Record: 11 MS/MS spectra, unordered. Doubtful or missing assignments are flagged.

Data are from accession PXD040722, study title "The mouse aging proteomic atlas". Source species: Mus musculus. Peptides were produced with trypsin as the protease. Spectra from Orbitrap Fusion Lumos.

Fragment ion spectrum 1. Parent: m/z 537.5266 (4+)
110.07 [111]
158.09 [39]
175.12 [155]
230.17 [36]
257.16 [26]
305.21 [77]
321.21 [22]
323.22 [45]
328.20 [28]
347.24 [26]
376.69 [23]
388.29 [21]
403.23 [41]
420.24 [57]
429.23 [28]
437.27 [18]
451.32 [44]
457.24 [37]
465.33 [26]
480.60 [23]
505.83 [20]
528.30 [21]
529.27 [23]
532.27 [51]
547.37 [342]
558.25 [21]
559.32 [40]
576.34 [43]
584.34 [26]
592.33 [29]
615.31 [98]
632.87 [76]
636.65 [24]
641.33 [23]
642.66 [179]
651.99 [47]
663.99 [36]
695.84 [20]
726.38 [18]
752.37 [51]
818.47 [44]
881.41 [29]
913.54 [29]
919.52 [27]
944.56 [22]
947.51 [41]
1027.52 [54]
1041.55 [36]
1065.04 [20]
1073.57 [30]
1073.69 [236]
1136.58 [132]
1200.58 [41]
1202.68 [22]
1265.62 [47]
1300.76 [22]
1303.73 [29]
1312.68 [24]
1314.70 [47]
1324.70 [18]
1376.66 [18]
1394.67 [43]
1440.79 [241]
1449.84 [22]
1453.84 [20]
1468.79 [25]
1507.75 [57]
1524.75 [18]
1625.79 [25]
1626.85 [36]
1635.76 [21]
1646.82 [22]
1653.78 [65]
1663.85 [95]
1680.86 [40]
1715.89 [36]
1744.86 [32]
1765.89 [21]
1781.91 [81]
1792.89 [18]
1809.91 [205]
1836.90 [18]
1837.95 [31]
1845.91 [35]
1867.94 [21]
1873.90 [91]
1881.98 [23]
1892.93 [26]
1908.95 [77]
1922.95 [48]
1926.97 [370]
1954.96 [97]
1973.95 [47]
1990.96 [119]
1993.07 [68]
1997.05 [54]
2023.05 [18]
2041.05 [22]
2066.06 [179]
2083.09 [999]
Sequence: [+304.2071]-DRLEEVREHM[+15.9949]EEVR
P(correct): 0.99
Explained intensity: 34%; From protein: Apolipoprotein E (Apoe, P08226)
Assigned peaks: 175.12 is y1+ +R, 403.23 is y3+ +EV, 532.27 is y4+ +E, 1200.58 is y9+, 420.24 is b1+ +[+304.2071]-D, 576.34 is b2+ +R, 818.47 is b4+ +LE, 947.51 is b5+ +E, 1202.68 is b7+ +VR, 1468.79 is b9+ +EH, 1744.86 is b11+ +M[+15.9949]E, 1873.90 is b12+ +E, 158.09 is y1-NH3+, 257.16 is y2-NH3+, 615.31 is y5-CH4SO+, 752.37 is y6-CH4SO+, 881.41 is y7-CH4SO+, 1136.58 is y9-CH4SO+, 1265.62 is y10-CH4SO+, 1394.67 is y11-CH4SO+, 1507.75 is y12-CH4SO+, 1663.85 is y13-CH4SO+, 559.32 is b2-NH3+, 1314.70 is b8-NH3+, 726.38 is b9-NH3++, 1680.86 is b11-CH4SO+, 1809.91 is b12-CH4SO+, 1954.96 is b13-H2O+, 919.52 is a5+, 1440.79 is a9+, 1845.91 is a12+, 110.07 is imm. H, 305.21 is cleaved tag

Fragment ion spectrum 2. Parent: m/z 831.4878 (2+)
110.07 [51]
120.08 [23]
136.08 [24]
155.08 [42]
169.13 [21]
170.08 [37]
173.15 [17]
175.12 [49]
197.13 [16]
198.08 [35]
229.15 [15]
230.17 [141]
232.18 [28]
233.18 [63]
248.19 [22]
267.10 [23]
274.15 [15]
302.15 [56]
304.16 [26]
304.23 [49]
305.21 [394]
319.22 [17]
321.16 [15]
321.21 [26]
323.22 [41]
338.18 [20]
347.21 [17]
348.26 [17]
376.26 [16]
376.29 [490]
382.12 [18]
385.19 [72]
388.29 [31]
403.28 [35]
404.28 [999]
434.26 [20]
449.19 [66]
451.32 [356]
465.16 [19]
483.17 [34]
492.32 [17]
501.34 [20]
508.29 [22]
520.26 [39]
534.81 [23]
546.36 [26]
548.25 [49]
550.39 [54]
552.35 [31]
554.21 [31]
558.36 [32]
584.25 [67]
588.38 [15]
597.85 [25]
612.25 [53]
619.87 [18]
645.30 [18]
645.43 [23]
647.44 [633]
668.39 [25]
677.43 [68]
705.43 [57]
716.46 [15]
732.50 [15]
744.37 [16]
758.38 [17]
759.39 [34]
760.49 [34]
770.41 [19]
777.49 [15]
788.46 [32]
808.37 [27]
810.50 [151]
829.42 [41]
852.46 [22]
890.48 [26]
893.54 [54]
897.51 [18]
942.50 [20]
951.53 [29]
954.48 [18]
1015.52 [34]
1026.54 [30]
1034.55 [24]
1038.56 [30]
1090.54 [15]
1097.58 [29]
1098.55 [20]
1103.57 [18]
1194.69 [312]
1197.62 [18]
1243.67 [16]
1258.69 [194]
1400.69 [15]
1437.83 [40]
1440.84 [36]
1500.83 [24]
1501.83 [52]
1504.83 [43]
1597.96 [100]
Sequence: [+304.2071]-VPGFM[+15.9949]YPVK[+304.2071]
P(correct): 0.99
Explained intensity: 66%
Assigned peaks: 451.32 is y1+ +K[+304.2071], 550.39 is y2+ +V, 647.44 is y3+ +P, 810.50 is y4+ +Y, 1258.69 is y8+, 404.28 is b1+ +[+304.2071]-V, 501.34 is b2+ +P, 558.36 is b3+ +G, 705.43 is b4+ +F, 852.46 is b5+ +M[+15.9949], 1015.52 is b6+ +Y, 893.54 is y5-CH4SO+, 1194.69 is y8-CH4SO+, 788.46 is b5-CH4SO+, 951.53 is b6-CH4SO+, 376.29 is a1+, 677.43 is a4+, 155.08 is internal PG, 169.13 is internal PV-CO, 197.13 is internal PV, 302.15 is internal PGF, 449.19 is internal PGFM[+15.9949], 612.25 is internal PGFM[+15.9949]Y, 120.08 is imm. F, 136.08 is imm. Y, 305.21 is cleaved tag

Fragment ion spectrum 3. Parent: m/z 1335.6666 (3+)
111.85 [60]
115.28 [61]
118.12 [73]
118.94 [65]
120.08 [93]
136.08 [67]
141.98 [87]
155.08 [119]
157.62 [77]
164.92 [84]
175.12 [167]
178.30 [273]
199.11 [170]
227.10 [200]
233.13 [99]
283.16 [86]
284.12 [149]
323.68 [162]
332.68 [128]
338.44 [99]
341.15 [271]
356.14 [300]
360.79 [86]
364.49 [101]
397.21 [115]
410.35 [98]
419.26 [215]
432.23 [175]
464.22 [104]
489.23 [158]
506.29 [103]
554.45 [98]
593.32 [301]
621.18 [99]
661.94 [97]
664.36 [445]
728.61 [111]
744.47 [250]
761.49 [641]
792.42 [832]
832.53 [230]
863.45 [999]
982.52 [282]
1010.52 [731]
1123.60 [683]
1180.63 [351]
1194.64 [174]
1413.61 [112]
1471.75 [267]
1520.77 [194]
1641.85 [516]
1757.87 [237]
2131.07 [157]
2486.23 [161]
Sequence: [+304.2071]-NSSAQAFLGPENPEEPYLDGINYNC[+45.9877]VAPGK[+304.2071]R
P(correct): 0.90
From protein: Structural maintenance of chromosomes protein 1A (Smc1a, Q9CU62)
Assigned peaks: 175.12 is y1+ +R, 761.49 is y4+ +PGK[+304.2071], 832.53 is y5+ +A, 1194.64 is y8+ +NC[+45.9877]V, 1471.75 is y10+ +NY, 1641.85 is y12+ +GI, 419.26 is b1+ +[+304.2071]-N, 506.29 is b2+ +S, 593.32 is b3+ +S, 664.36 is b4+ +A, 792.42 is b5+ +Q, 863.45 is b6+ +A, 1010.52 is b7+ +F, 1123.60 is b8+ +L, 1180.63 is b9+ +G, 1520.77 is b12+ +PEN, 744.47 is y4-NH3+, 982.52 is a7+, 155.08 is internal GP, 199.11 is internal PE-CO, 227.10 is internal PE, 284.12 is internal GPE, 341.15 is internal PEN, 356.14 is internal PEE, 397.21 is internal LGPE, 489.23 is internal PYLD, 120.08 is imm. F, 136.08 is imm. Y

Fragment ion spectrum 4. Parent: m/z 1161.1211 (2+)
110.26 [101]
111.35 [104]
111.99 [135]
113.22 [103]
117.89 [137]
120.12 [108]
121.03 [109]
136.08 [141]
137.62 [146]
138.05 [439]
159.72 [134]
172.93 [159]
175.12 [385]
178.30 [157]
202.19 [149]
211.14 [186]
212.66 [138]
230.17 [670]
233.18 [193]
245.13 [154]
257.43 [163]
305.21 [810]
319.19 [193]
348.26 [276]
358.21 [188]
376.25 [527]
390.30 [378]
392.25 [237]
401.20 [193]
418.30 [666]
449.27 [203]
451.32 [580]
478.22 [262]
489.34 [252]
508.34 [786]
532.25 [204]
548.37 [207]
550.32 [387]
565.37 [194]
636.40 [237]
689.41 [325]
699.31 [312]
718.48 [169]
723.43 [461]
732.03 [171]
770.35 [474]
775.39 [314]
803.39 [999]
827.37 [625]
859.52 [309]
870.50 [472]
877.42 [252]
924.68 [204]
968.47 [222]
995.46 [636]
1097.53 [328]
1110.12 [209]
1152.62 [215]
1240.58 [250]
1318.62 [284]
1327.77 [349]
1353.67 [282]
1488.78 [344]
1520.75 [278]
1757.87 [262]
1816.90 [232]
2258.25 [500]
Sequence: [+304.2071]-SGTC[+45.9877]AGPAPFLVFSQGK[+304.2071]
P(correct): 0.90
From protein: Pro-epidermal growth factor (Egf, P01132)
Assigned peaks: 451.32 is y1+ +K[+304.2071], 508.34 is y2+ +G, 636.40 is y3+ +Q, 723.43 is y4+ +S, 870.50 is y5+ +F, 392.25 is b1+ +[+304.2071]-S, 449.27 is b2+ +G, 550.32 is b3+ +T, 699.31 is b4+ +C[+45.9877], 770.35 is b5+ +A, 827.37 is b6+ +G, 995.46 is b8+ +PA, 358.21 is internal PFL, 305.21 is cleaved tag

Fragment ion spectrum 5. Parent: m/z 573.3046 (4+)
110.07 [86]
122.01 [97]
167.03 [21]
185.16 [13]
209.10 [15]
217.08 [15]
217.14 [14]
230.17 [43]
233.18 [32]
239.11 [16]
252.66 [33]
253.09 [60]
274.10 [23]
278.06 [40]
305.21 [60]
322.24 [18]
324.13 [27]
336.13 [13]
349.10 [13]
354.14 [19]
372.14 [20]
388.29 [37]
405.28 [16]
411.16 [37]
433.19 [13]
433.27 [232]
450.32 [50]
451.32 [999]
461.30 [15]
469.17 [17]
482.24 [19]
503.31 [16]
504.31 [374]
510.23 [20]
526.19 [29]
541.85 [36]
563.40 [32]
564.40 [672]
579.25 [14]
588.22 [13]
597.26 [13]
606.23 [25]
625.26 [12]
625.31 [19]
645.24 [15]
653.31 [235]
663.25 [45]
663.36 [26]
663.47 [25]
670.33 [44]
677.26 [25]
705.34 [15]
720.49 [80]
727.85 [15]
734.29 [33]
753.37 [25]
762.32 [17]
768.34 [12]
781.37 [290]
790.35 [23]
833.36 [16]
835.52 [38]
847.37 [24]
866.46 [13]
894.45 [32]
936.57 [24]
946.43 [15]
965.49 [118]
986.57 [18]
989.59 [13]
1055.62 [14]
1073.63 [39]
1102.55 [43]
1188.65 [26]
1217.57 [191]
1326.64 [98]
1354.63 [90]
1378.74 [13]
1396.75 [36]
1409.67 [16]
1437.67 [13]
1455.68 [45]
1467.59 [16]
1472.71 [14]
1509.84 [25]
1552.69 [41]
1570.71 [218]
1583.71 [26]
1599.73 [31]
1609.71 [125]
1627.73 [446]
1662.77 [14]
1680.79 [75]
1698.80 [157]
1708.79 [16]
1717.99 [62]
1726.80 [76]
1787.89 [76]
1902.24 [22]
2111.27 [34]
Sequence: [+304.2071]-QAC[+45.9877]QLAHDHTDGVIK[+304.2071]
P(correct): 0.90
Assigned peaks: 451.32 is y1+ +K[+304.2071], 564.40 is y2+ +I, 663.47 is y3+ +V, 720.49 is y4+ +G, 835.52 is y5+ +D, 936.57 is y6+ +T, 1073.63 is y7+ +H, 1188.65 is y8+ +D, 663.36 is y9++ +H, 1396.75 is y10+ +A, 1509.84 is y11+ +L, 433.27 is b1+ +[+304.2071]-Q, 504.31 is b2+ +A, 653.31 is b3+ +C[+45.9877], 781.37 is b4+ +Q, 894.45 is b5+ +L, 965.49 is b6+ +A, 1102.55 is b7+ +H, 1217.57 is b8+ +D, 1354.63 is b9+ +H, 1455.68 is b10+ +T, 1570.71 is b11+ +D, 1627.73 is b12+ +G, 1726.80 is b13+ +V, 1055.62 is y7-H2O+, 1378.74 is y10-H2O+, 1437.67 is b10-H2O+, 1552.69 is b11-H2O+, 1609.71 is b12-H2O+, 1708.79 is b13-H2O+, 405.28 is a1+, 625.31 is a3+, 753.37 is a4+, 866.46 is a5+, 1326.64 is a9+, 1599.73 is a12+, 1698.80 is a13+, 209.10 is internal AH, 217.08 is internal TD, 239.11 is internal HT, 253.09 is internal HD, 274.10 is internal TDG, 278.06 is internal C[+45.9877]Q, 324.13 is internal AHD, 336.13 is internal DHT-H2O, 349.10 is internal AC[+45.9877]Q, 354.14 is internal DHT, 411.16 is internal HTDG, 469.17 is internal DHTD, 110.07 is imm. H, 305.21 is cleaved tag

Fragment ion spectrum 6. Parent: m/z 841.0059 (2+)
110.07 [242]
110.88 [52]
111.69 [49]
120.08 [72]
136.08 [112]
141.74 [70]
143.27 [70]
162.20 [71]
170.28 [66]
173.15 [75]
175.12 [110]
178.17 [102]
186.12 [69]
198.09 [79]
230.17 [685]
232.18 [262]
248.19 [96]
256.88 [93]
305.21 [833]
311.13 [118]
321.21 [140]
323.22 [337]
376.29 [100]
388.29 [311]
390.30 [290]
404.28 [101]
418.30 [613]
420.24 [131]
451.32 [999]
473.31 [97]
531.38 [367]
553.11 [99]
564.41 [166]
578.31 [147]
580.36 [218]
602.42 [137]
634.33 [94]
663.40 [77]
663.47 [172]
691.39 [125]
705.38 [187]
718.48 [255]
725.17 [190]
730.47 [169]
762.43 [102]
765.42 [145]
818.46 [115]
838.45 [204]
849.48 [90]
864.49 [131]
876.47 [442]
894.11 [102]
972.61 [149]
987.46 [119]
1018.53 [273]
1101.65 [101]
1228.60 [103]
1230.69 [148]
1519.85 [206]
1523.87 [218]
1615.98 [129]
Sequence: [+304.2071]-LIAQLEEEK[+304.2071]
P(correct): 0.99
Explained intensity: 37%; From protein: Rootletin (Crocc, Q8CJ40)
Assigned peaks: 451.32 is y1+ +K[+304.2071], 580.36 is y2+ +E, 838.45 is y4+ +EE, 418.30 is b1+ +[+304.2071]-L, 531.38 is b2+ +I, 602.42 is b3+ +A, 730.47 is b4+ +Q, 972.61 is b6+ +LE, 1101.65 is b7+ +E, 1230.69 is b8+ +E, 691.39 is y3-H2O+, 390.30 is a1+, 305.21 is cleaved tag

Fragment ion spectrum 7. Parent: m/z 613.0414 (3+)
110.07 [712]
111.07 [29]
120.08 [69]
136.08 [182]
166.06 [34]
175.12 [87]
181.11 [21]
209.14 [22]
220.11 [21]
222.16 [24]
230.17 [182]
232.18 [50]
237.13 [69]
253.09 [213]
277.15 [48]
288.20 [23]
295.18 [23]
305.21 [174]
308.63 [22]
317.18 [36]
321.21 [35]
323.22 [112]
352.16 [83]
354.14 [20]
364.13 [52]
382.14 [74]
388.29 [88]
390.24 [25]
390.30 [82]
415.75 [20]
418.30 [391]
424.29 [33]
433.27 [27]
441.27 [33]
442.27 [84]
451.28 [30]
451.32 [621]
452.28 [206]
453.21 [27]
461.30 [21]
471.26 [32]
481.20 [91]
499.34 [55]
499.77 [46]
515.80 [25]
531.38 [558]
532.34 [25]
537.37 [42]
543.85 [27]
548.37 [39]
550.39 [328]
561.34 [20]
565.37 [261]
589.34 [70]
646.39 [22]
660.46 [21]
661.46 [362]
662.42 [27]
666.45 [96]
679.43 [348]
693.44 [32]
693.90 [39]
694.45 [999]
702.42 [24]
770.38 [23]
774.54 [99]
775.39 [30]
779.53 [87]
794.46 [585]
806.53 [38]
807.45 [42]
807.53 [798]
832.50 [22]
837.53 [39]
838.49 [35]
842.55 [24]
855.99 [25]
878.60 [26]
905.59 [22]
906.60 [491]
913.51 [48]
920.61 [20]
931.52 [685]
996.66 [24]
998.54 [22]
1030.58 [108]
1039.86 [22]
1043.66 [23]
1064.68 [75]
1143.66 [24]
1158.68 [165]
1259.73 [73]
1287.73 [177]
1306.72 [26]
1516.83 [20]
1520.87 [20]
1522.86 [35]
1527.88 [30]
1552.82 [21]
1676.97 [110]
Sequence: [+304.2071]-IIYIVHDEVK[+304.2071]
P(correct): 0.99
Explained intensity: 72%; From protein: Proteasome subunit alpha type-3 (Psma3, O70435)
Assigned peaks: 451.32 is y1+ +K[+304.2071], 550.39 is y2+ +V, 679.43 is y3+ +E, 794.46 is y4+ +D, 931.52 is y5+ +H, 1030.58 is y6+ +V, 515.80 is y6++, 1143.66 is y7+ +I, 1306.72 is y8+ +Y, 418.30 is b1+ +[+304.2071]-I, 531.38 is b2+ +I, 694.45 is b3+ +Y, 807.53 is b4+ +I, 906.60 is b5+ +V, 1043.66 is b6+ +H, 1158.68 is b7+ +D, 1287.73 is b8+ +E, 693.90 is b9++ +V, 913.51 is y5-H2O+, 390.30 is a1+, 666.45 is a3+, 779.53 is a4+, 878.60 is a5+, 1259.73 is a8+, 209.14 is internal VH-CO, 237.13 is internal VH, 253.09 is internal HD, 277.15 is internal IY, 352.16 is internal VHD, 364.13 is internal HDE-H2O, 382.14 is internal HDE, 390.24 is internal IYI, 481.20 is internal VHDE, 110.07 is imm. H, 136.08 is imm. Y, 305.21 is cleaved tag

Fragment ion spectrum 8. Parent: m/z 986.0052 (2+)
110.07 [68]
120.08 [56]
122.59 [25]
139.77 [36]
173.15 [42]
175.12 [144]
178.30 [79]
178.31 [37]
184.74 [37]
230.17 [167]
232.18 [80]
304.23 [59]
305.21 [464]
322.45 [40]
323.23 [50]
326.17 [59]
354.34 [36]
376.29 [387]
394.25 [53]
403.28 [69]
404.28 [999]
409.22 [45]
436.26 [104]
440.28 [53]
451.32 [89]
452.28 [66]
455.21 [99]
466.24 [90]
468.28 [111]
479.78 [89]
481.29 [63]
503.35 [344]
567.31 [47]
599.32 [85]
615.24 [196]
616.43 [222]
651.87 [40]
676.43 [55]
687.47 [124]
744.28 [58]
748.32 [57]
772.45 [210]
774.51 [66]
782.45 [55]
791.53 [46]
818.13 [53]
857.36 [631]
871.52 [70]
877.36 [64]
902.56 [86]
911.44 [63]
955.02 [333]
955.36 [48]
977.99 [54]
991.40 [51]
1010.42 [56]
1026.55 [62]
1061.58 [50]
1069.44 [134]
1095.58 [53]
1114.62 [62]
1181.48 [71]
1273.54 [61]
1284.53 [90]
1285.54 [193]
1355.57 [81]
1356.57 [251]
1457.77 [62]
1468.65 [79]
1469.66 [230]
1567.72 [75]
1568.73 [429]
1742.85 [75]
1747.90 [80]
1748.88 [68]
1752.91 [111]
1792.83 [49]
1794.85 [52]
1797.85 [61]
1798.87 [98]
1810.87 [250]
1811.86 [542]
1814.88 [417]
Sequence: [+304.2071]-VVLASQPDLEC[+45.9877]GFSR
P(correct): 0.90
From protein: Cleavage and polyadenylation specificity factor subunit 2 (Cpsf2, O35218)
Assigned peaks: 175.12 is y1+ +R, 409.22 is y3+ +FS, 466.24 is y4+ +G, 615.24 is y5+ +C[+45.9877], 744.28 is y6+ +E, 857.36 is y7+ +L, 1069.44 is y9+ +PD, 1284.53 is y11+ +SQ, 1355.57 is y12+ +A, 1468.65 is y13+ +L, 1567.72 is y14+ +V, 404.28 is b1+ +[+304.2071]-V, 503.35 is b2+ +V, 616.43 is b3+ +L, 687.47 is b4+ +A, 774.51 is b5+ +S, 902.56 is b6+ +Q, 955.36 is y8-NH3+, 376.29 is a1+, 326.17 is internal PDL, 455.21 is internal PDLE, 120.08 is imm. F, 305.21 is cleaved tag

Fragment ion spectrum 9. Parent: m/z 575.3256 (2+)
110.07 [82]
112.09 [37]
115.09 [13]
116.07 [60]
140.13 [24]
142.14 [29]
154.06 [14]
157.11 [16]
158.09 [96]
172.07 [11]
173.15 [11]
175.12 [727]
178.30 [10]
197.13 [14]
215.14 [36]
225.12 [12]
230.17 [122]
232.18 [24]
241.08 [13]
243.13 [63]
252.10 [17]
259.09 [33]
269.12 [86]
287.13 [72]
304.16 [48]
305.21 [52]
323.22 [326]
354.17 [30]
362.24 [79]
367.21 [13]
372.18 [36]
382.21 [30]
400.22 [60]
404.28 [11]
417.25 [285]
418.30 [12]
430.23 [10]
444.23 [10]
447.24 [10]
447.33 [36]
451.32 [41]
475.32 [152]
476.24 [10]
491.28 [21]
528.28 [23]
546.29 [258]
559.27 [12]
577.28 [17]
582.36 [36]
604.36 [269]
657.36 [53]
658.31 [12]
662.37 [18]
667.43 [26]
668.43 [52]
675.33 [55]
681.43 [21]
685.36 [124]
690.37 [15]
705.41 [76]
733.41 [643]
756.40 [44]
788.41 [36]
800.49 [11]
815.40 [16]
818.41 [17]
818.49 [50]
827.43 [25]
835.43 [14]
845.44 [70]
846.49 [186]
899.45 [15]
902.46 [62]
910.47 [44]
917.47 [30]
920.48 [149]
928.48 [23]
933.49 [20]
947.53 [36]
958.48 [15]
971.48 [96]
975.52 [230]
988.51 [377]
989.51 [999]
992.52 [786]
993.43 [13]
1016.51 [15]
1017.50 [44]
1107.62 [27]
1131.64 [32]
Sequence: [+304.2071]-GLEELER
P(correct): 0.75
Assigned peaks: 175.12 is y1+ +R, 304.16 is y2+ +E, 417.25 is y3+ +L, 546.29 is y4+ +E, 675.33 is y5+ +E, 788.41 is y6+ +L, 362.24 is b1+ +[+304.2071]-G, 475.32 is b2+ +L, 604.36 is b3+ +E, 733.41 is b4+ +E, 846.49 is b5+ +L, 157.11 is y1-H2O+, 158.09 is y1-NH3+, 287.13 is y2-NH3+, 400.22 is y3-NH3+, 528.28 is y4-H2O+, 658.31 is y5-NH3+, 447.33 is a2+, 705.41 is a4+, 818.49 is a5+, 215.14 is internal LE-CO, 225.12 is internal LE-H2O, 241.08 is internal EE-H2O, 243.13 is internal LE, 259.09 is internal EE, 354.17 is internal LEE-H2O, 372.18 is internal LEE, 112.09 is imm. R-NH3, 305.21 is cleaved tag

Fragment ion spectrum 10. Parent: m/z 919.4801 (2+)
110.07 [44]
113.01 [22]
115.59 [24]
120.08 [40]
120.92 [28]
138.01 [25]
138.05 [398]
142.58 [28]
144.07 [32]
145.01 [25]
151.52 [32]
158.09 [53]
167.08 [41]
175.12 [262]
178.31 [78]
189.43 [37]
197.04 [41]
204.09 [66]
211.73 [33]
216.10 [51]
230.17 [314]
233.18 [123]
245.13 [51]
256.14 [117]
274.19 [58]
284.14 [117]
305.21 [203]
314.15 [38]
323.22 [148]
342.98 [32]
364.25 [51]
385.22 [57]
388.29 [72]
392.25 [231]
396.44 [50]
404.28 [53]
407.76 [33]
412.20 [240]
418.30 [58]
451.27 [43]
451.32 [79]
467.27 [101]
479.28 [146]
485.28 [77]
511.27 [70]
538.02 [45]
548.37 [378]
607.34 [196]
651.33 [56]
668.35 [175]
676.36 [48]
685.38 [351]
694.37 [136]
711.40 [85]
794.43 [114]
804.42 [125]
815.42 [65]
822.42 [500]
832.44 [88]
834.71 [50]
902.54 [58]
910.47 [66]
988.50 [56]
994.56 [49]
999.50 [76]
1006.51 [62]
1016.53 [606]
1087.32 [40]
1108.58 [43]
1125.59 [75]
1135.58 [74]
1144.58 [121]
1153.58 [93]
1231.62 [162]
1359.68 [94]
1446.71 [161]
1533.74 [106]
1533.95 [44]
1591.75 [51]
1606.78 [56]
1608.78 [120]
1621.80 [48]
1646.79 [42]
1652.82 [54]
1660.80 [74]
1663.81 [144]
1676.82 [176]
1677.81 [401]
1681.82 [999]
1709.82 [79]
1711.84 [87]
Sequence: [+304.2071]-SSQSQPSFPWQVR
P(correct): 0.99
Explained intensity: 49%; From protein: Vitamin K-dependent protein Z (Proz, Q9CQW3)
Assigned peaks: 175.12 is y1+ +R, 274.19 is y2+ +V, 685.38 is y5+ +PWQ, 832.44 is y6+ +F, 1016.53 is y8+ +PS, 1144.58 is y9+ +Q, 1231.62 is y10+ +S, 1359.68 is y11+ +Q, 1446.71 is y12+ +S, 392.25 is b1+ +[+304.2071]-S, 479.28 is b2+ +S, 607.34 is b3+ +Q, 694.37 is b4+ +S, 822.42 is b5+ +Q, 1006.51 is b7+ +PS, 1153.58 is b8+ +F, 158.09 is y1-NH3+, 385.22 is y3-NH3+, 668.35 is y5-NH3+, 815.42 is y6-NH3+, 999.50 is y8-NH3+, 676.36 is b4-H2O+, 804.42 is b5-H2O+, 988.50 is b7-H2O+, 1135.58 is b8-H2O+, 1646.79 is b12-NH3+, 364.25 is a1+, 794.43 is a5+, 1125.59 is a8+, 910.47 is precursor-H2O++, 216.10 is internal SQ, 245.13 is internal FP, 256.14 is internal PW-CO, 284.14 is internal PW, 412.20 is internal PWQ, 511.27 is internal PWQV, 120.08 is imm. F, 305.21 is cleaved tag

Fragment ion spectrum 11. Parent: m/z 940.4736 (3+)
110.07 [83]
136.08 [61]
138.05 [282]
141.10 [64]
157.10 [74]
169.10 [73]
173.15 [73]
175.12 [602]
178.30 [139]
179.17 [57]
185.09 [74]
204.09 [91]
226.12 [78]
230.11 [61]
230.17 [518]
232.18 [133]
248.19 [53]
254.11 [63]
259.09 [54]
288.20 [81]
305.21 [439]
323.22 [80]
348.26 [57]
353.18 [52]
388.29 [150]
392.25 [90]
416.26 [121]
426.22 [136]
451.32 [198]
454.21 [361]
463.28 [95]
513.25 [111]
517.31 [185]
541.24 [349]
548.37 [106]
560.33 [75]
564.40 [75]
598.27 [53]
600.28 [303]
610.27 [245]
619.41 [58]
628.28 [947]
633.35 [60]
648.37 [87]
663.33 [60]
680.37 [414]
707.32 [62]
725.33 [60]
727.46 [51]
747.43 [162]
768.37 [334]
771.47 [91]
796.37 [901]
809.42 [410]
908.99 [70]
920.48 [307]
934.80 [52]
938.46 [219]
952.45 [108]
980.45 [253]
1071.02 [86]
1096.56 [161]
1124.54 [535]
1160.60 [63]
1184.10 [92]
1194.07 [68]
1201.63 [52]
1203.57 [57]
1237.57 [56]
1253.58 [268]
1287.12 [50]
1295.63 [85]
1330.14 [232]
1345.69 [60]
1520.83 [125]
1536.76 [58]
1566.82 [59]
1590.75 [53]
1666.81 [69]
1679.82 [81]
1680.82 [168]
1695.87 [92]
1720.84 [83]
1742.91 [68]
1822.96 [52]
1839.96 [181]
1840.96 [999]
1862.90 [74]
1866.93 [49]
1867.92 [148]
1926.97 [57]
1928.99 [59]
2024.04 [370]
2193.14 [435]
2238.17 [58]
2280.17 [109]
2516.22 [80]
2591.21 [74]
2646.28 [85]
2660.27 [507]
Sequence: [+304.2071]-C[+45.9877]SSPAPSPGK[+304.2071]EWEEYTQIR
P(correct): 0.90
From protein: Actin-histidine N-methyltransferase (Setd3, Q91WC0)
Assigned peaks: 175.12 is y1+ +R, 288.20 is y2+ +I, 416.26 is y3+ +Q, 517.31 is y4+ +T, 680.37 is y5+ +Y, 809.42 is y6+ +E, 938.46 is y7+ +E, 1124.54 is y8+ +W, 1253.58 is y9+ +E, 1742.91 is y11+ +GK[+304.2071], 1839.96 is y12+ +P, 920.48 is y12++, 2024.04 is y14+ +PS, 1096.56 is y16++ +PA, 454.21 is b1+ +[+304.2071]-C[+45.9877], 541.24 is b2+ +S, 628.28 is b3+ +S, 725.33 is b4+ +P, 796.37 is b5+ +A, 980.45 is b7+ +PS, 1566.82 is b10+ +PGK[+304.2071], 1695.87 is b11+ +E, 610.27 is b3-H2O+, 707.32 is b4-H2O+, 1194.07 is b16-NH3++, 426.22 is a1+, 513.25 is a2+, 600.28 is a3+, 768.37 is a5+, 952.45 is a7+, 934.80 is precursor-NH3+++, 141.10 is internal PA-CO, 157.10 is internal SP-CO, 169.10 is internal PA, 185.09 is internal SP, 230.11 is internal TQ, 259.09 is internal EE, 353.18 is internal SPAP, 771.47 is internal PSPGK[+304.2071], 136.08 is imm. Y, 305.21 is cleaved tag